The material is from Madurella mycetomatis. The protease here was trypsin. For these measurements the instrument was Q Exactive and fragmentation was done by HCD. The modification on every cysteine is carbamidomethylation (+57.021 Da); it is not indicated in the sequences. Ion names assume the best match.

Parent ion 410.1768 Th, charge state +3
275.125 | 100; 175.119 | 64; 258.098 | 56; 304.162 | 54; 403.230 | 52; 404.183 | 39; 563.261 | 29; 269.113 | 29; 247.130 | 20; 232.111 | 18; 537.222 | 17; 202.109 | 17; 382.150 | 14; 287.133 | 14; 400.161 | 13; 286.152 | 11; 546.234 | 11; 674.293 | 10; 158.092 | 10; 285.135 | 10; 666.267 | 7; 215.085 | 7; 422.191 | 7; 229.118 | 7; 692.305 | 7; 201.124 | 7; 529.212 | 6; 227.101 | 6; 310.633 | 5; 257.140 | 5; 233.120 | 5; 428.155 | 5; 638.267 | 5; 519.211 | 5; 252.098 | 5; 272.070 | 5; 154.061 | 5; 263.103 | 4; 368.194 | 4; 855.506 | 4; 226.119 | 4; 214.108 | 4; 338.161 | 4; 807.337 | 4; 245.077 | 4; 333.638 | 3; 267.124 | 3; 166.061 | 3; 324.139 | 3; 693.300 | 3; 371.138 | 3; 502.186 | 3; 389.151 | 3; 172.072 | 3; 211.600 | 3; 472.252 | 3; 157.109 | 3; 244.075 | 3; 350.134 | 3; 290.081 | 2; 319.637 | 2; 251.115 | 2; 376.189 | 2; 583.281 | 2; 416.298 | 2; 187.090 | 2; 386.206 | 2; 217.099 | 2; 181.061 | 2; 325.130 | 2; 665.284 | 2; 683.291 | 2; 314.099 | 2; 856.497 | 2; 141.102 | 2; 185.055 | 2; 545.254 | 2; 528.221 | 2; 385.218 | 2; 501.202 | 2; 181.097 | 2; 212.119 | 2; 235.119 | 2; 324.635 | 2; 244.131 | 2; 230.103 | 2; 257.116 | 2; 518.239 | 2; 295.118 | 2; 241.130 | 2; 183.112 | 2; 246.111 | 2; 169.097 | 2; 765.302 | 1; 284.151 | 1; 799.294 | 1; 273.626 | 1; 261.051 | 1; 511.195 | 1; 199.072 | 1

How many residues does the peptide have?
9 amino acid residues.

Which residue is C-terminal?
R, arginine.

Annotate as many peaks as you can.
175.12 y1; 304.16 y2; 403.23 y3; 563.26 y4; 692.31 y5; 807.34 y6; 546.23 y8++; 275.13 b2; 422.19 b3; 211.60 b3++; 537.22 b4; 269.11 b4++; 666.27 b5; 333.64 b5++; 157.11 y1-H2O; 158.09 y1-NH3; 286.15 y2-H2O; 287.13 y2-NH3; 385.22 y3-H2O; 386.21 y3-NH3; 545.25 y4-H2O; 674.29 y5-H2O; 257.12 b2-H2O; 404.18 b3-H2O; 519.21 b4-H2O; 247.13 a2; 638.27 a5; 201.12 internal-VE-CO; 229.12 internal-VE; 245.08 internal-DE; 257.14 internal-HF-CO; 263.10 internal-FD; 272.07 internal-EC-H2O; 285.14 internal-HF; 290.08 internal-EC; 371.14 internal-ECV-H2O; 389.15 internal-ECV; 400.16 internal-HFD

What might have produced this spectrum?
1) HHFDECVER - 0.99

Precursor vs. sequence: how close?
Expected m/z 410.1770; deviation -0.4 ppm.

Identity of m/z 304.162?
m/z 304.162 is due to y2, that is, the last 2 residues (ER), charge 1+.

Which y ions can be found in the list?
y1, y2, y3, y4, y5, y6 and y8.

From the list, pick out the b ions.
b2, b3, b4 and b5.